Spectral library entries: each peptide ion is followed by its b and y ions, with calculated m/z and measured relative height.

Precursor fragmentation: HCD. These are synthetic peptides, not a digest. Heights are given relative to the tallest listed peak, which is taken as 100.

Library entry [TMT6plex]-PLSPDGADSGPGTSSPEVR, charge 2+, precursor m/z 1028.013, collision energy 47
175.12: 100 "y1" / 274.19: 95 "y2" / 440.31: 66 "b2" / 527.34: 33 "b3" / 500.28: 24 "y4" /
1073.52: 19 "y11" / 327.22: 16 "b1" / 739.42: 13 "b5" / 587.31: 8 "y5" / 982.50: 7 "b8" /
1316.61: 6 "y14" / 674.35: 5 "y6" / 796.44: 5 "b6" / 929.47: 4 "y9" / 986.49: 4 "y10" /
867.48: 3 "b7" / 1126.56: 3 "b10" / 775.39: 2 "y7" / 1069.54: 2 "b9" / 403.23: 1 "y3" /
832.42: 1 "y8" / 1188.55: 1 "y12"

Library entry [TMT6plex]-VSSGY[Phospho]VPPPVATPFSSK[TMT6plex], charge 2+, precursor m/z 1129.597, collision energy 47
560.32: 100 "b4" / 329.24: 87 "b1" / 794.46: 59 "y5" / 803.35: 56 "b5" / 416.27: 43 "b2" /
503.30: 35 "b3" / 376.28: 31 "y1" / 550.34: 30 "y3" / 463.31: 24 "y2" / 902.42: 11 "b6" /
895.51: 8 "y6" / 697.41: 7 "y4" / 966.55: 6 "y7" / 1259.72: 5 "y10" / 1162.67: 3 "y9" /
999.47: 2 "b7" / 1065.61: 2 "y8" / 1356.77: 2 "y11" / 630.36: 1 "y10++"

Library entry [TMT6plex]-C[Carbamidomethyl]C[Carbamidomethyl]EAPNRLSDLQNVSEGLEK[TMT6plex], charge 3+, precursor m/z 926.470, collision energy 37
716.83: 100 "b10++" / 376.28: 85 "y1" / 891.50: 65 "y6" / 750.31: 64 "b4" / 675.42: 60 "y4" /
679.27: 51 "b3" / 505.32: 46 "y2" / 894.42: 44 "b13++" / 390.20: 30 "b1" / 804.47: 26 "y5" /
837.40: 18 "b12++" / 1104.61: 14 "y8" / 559.26: 13 "b7++" / 618.40: 12 "y3" / 1345.75: 12 "y10" /
550.23: 11 "b2" / 990.57: 10 "y7" / 943.96: 8 "b14++" / 1432.65: 8 "b10" / 773.37: 7 "b11++" /
1014.55: 7 "y16++" / 1050.07: 6 "y17++" / 961.41: 5 "b6" / 987.47: 5 "b15++" / 1080.50: 5 "b17++" /
659.32: 3 "b9++"

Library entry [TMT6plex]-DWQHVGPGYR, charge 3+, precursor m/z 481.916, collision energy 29
549.28: 100 "y5" / 398.70: 81 "b4++" / 659.34: 64 "b3" / 648.35: 34 "y6" / 550.28: 27 "y9++" /
492.26: 20 "y4" / 448.23: 15 "b5++" / 393.21: 12 "y7++" / 345.20: 11 "b1" / 476.75: 11 "b6++" /
531.28: 11 "b2" / 175.12: 8 "y1" / 796.39: 8 "b4" / 785.41: 6 "y7" / 246.63: 4 "y4++" /
553.78: 3 "b8++" / 395.20: 1 "y3"

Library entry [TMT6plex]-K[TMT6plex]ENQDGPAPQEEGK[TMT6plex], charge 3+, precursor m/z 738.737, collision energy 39
537.30: 100 "b5++" / 565.81: 54 "b6++" / 916.49: 47 "y6" / 649.86: 40 "b8++" / 614.34: 34 "b7++" /
433.30: 33 "y2" / 691.38: 30 "y4" / 562.34: 26 "y3" / 458.75: 25 "y6++" / 1073.60: 11 "b5" /
1141.61: 10 "y9" / 376.28: 8 "y1" / 479.79: 8 "b4++" / 819.44: 8 "y5" / 358.74: 7 "b2++" /
415.76: 7 "b3++" / 987.53: 6 "y7" / 1130.62: 6 "b6" / 587.43: 5 "b1" / 1298.71: 5 "b8" /
762.41: 4 "b10++" / 830.51: 4 "b3" / 716.47: 3 "b2" / 294.22: 2 "b1++" / 410.22: 2 "y5++" /
698.39: 2 "b9++" / 826.94: 2 "b11++" / 1084.58: 2 "y8" / 494.27: 1 "y7++" / 542.80: 1 "y8++" /
958.57: 1 "b4" / 1256.63: 1 "y10"

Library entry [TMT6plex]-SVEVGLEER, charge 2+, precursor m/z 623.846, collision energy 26
304.16: 100 "y2" / 943.53: 100 "b7" / 175.12: 33 "y1" / 545.31: 33 "b3"

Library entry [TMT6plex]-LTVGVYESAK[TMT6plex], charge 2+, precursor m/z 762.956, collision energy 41
444.30: 100 "b2" / 343.25: 99 "b1" / 600.39: 92 "b4" / 376.28: 58 "y1" / 534.34: 50 "y3" /
699.46: 44 "b5" / 826.45: 38 "y5" / 543.37: 33 "b3" / 447.31: 31 "y2" / 982.54: 26 "y7" /
663.39: 25 "y4" / 862.52: 17 "b6" / 991.57: 15 "b7" / 1081.61: 11 "y8" / 1182.66: 11 "y9" /
1078.60: 8 "b8" / 925.52: 6 "y6"

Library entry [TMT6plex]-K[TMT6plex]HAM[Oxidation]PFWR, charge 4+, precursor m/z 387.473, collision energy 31
362.75: 100 "b2++" / 398.27: 67 "b3++" / 605.32: 67 "y4" / 361.20: 23 "y2" / 242.17: 20 "b2+++" /
508.27: 20 "y3" / 265.85: 15 "b3+++" / 471.78: 15 "b4++" / 303.16: 12 "y4++" / 175.12: 11 "y1" /
314.86: 11 "b4+++" / 294.22: 10 "b1++" / 587.43: 3 "b1"